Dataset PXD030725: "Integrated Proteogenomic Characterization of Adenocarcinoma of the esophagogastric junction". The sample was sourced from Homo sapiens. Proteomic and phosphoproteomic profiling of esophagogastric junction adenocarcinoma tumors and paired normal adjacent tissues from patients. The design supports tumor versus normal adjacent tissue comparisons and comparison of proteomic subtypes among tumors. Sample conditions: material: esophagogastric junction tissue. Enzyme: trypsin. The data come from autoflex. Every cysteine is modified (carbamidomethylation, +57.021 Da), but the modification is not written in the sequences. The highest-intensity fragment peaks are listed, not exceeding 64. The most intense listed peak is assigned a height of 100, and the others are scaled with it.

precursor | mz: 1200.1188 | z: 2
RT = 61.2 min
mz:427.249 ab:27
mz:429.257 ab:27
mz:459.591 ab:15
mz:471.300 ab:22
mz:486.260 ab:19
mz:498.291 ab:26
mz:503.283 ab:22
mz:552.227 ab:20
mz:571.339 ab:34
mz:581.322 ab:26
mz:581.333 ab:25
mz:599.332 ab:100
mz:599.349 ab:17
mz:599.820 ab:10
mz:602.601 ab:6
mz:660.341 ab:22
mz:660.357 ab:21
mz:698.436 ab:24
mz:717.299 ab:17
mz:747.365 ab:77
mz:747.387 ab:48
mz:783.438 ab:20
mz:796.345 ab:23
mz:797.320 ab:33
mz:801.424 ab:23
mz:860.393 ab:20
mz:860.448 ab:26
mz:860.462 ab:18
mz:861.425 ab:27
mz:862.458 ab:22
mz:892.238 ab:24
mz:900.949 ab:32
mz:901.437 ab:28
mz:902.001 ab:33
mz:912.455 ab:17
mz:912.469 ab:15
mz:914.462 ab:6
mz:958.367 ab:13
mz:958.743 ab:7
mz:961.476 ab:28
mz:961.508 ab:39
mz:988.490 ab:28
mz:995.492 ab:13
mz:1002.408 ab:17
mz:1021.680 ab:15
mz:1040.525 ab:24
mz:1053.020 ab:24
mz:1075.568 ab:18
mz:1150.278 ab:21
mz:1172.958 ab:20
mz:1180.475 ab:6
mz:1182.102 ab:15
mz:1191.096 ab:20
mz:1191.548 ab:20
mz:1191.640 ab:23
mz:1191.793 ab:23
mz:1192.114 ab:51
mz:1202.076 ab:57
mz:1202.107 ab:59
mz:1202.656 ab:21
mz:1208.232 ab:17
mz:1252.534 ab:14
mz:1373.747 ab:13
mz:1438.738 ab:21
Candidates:
* ALLEATPDTPACVVTLSGNQSVR: 90%
Modified residues: only the fixed ones; Molecular formula: C101H171N29O36S; Precursor error: +2.8 ppm; Share of listed intensity explained: 26%; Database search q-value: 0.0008; Neutral mass: 2398.223 Da; Peptide ends: one end was not made by the enzyme
Annotated peaks:
mz:427.249 ab:27 b4
mz:429.257 ab:27 unassigned
mz:459.591 ab:15 unassigned
mz:471.300 ab:22 unassigned
mz:486.260 ab:19 unassigned
mz:498.291 ab:26 b5
mz:503.283 ab:22 unassigned
mz:552.227 ab:20 unassigned
mz:571.339 ab:34 unassigned
mz:581.322 ab:26 unassigned
mz:581.333 ab:25 b6-H2O
mz:599.332 ab:100 b6
mz:599.349 ab:17 unassigned
mz:599.820 ab:10 unassigned
mz:602.601 ab:6 unassigned
mz:660.341 ab:22 y6
mz:660.357 ab:21 unassigned
mz:698.436 ab:24 unassigned
mz:717.299 ab:17 unassigned
mz:747.365 ab:77 y7
mz:747.387 ab:48 unassigned
mz:783.438 ab:20 unassigned
mz:796.345 ab:23 unassigned
mz:797.320 ab:33 unassigned
mz:801.424 ab:23 unassigned
mz:860.393 ab:20 unassigned
mz:860.448 ab:26 unassigned
mz:860.462 ab:18 y8
mz:861.425 ab:27 unassigned
mz:862.458 ab:22 unassigned
mz:892.238 ab:24 unassigned
mz:900.949 ab:32 y17^2
mz:901.437 ab:28 unassigned
mz:902.001 ab:33 unassigned
mz:912.455 ab:17 unassigned
mz:912.469 ab:15 b9
mz:914.462 ab:6 unassigned
mz:958.367 ab:13 unassigned
mz:958.743 ab:7 unassigned
mz:961.476 ab:28 unassigned
mz:961.508 ab:39 y9
mz:988.490 ab:28 unassigned
mz:995.492 ab:13 unassigned
mz:1002.408 ab:17 unassigned
mz:1021.680 ab:15 unassigned
mz:1040.525 ab:24 unassigned
mz:1053.020 ab:24 unassigned
mz:1075.568 ab:18 unassigned
mz:1150.278 ab:21 unassigned
mz:1172.958 ab:20 unassigned
mz:1180.475 ab:6 unassigned
mz:1182.102 ab:15 unassigned
mz:1191.096 ab:20 precursor-H2O^2
mz:1191.548 ab:20 unassigned
mz:1191.640 ab:23 unassigned
mz:1191.793 ab:23 unassigned
mz:1192.114 ab:51 unassigned
mz:1202.076 ab:57 unassigned
mz:1202.107 ab:59 unassigned
mz:1202.656 ab:21 unassigned
mz:1208.232 ab:17 unassigned
mz:1252.534 ab:14 unassigned
mz:1373.747 ab:13 unassigned
mz:1438.738 ab:21 b14